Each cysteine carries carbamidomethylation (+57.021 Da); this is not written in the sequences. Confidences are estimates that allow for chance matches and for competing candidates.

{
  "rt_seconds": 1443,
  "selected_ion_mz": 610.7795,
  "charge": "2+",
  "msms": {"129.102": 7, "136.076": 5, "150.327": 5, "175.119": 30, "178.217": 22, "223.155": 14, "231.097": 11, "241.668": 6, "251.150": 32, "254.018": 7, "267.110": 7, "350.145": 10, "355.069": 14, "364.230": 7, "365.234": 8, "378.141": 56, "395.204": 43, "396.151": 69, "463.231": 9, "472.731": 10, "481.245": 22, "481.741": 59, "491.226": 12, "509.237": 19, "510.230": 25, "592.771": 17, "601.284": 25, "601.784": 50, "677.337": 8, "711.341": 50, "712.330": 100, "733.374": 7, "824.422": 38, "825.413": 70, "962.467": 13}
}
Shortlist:
1. EEHLTTN[Deamidated]GYR (99%)
Molecular formula: C51H77N15O20 | Calculated mass: 1219.5469 Da | Error: -2.0 ppm | Species: Homo sapiens | Precursor neutral mass: 1219.544 Da | Residues the ladder does not order: G8-Y9
What each peak is: 136.076: immonium Y; 175.119: y1; 223.155: internal HL-CO; 231.097: a2; 251.150: internal HL; 267.110: internal EH; 378.141: b3-H2O; 395.204: y3; 396.151: b3; 472.731: y8-H2O(2+); 481.245: a4; 481.741: y8(2+); 491.226: b4-H2O; 509.237: b4; 510.230: y4; 601.784: p-H2O(2+); 711.341: b6; 712.330: y6; 825.413: y7; 962.467: y8

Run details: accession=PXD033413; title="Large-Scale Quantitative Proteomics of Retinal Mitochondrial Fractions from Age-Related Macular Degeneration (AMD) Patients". Species: Homo sapiens. Sample details: material: retinal pigment epithelium, organelle-enriched fraction; clinical group: early AMD (Minnesota Grading System stage 2). The digest was prepared with trypsin. Instrument: Orbitrap Fusion Lumos.